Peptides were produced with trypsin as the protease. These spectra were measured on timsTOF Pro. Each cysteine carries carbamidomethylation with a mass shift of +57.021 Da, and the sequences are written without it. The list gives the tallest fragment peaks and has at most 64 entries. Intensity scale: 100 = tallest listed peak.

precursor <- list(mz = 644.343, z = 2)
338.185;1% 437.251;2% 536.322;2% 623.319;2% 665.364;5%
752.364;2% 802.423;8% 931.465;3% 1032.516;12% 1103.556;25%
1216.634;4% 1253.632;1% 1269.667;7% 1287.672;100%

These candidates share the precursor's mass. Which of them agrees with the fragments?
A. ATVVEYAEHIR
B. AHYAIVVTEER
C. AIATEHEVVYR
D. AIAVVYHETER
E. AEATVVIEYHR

Answer: C
Matched b and y fragment ions: 1 for A, 1 for B, 11 for C, 3 for D and 1 for E.

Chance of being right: 99%
Fragment ions:
338.185 y2
437.251 y3
536.322 y4
623.319 b6
665.364 y5
752.364 b7
802.423 y6
931.465 y7
1032.516 y8
1103.556 y9
1216.634 y10
1287.672 precursor